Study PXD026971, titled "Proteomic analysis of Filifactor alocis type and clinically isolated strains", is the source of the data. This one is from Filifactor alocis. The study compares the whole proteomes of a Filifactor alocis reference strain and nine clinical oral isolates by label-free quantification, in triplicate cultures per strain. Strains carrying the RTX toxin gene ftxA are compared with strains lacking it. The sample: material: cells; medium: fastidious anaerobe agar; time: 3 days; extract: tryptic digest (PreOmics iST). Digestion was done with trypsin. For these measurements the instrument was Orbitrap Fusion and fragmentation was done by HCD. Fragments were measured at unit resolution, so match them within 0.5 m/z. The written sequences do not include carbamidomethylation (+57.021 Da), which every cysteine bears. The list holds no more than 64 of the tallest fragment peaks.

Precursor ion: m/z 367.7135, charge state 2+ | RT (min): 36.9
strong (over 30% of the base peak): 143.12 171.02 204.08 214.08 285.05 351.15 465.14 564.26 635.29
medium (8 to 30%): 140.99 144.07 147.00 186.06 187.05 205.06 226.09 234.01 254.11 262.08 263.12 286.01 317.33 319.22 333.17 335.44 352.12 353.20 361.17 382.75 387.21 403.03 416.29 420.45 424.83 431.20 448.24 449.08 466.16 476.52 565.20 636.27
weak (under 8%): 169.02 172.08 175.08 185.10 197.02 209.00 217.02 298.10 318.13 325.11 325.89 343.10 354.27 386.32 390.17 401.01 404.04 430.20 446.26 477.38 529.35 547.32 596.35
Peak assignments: 147.00 y1 +K | 204.08 y2 +G | 351.15 y3 +F | 465.14 y4 +N | 564.26 y5 +V | 635.29 y6 +A | 171.02 b2 +VA | 186.06 y2-H2O | 333.17 y3-H2O | 547.32 y5-NH3 | 143.12 a2 | 352.12 y3+i | 466.16 y4+i | 565.20 y5+i | 636.27 y6+i
Assignment: VAVNFGK - 0.99
Modified residues: none
Formula: C34H55N9O9
Theoretical neutral mass: 733.4123 Da
Precursor error: +0.2 ppm
Intensity explained: 54%
Protein: Carbamate kinase (arcC, D6GSH7)
Organism: Filifactor alocis
Precursor neutral mass: 733.412 Da